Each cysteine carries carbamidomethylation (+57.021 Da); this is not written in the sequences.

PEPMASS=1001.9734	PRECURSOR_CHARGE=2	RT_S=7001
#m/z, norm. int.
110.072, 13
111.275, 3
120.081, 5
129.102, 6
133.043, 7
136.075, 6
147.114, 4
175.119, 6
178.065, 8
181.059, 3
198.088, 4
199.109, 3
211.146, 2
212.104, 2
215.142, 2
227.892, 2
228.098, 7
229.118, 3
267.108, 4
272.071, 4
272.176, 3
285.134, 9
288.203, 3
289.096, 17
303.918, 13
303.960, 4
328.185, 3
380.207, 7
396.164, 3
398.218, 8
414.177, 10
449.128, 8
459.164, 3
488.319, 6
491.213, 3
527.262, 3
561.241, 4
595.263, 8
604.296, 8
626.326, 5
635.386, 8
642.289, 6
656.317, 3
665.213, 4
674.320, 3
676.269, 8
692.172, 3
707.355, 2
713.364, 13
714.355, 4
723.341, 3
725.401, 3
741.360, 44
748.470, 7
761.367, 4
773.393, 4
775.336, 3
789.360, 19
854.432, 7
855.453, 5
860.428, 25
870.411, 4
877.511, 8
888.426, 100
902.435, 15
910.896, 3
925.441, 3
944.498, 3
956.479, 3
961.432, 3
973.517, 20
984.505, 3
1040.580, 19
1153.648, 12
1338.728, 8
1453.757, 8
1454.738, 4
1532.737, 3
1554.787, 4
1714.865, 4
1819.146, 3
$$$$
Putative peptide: CQCTDGQIYEIFSLIR [99%]
Elemental formula: C86H135N23O28S2
Monoisotopic mass: 2001.9288 Da
Mass error: +1.7 ppm
Matched intensity: 23%
Backbone bonds with an ion: 12 of 15
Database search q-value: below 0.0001
Protein: Dihydropyrimidinase-related protein 4 (Dpysl4, O35098)
Taxon: Mus musculus
Order not shown by the fragments: C1-Q2, G6-Q7, S13-L14
Ions assigned: 120.081 = immonium F | 133.043 = a1 | 136.075 = immonium Y | 175.119 = y1 | 272.071 = b2-NH3 | 288.203 = y2 | 289.096 = b2 | 449.128 = b3 | 488.319 = y4 | 635.386 = y5 | 665.213 = b5 | 748.470 = y6 | 877.511 = y7 | 1040.580 = y8 | 1153.648 = y9 | 1338.728 = y11 | 1453.757 = y12 | 1554.787 = y13 | 1714.865 = y14

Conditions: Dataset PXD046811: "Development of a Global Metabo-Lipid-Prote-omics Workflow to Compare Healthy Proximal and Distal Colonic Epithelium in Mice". The sample comes from Mus musculus. Recorded for this sample: genotype: wild type; health: healthy. For digestion, trypsin was used. Instrument: Q Exactive HF-X (fragmentation by HCD).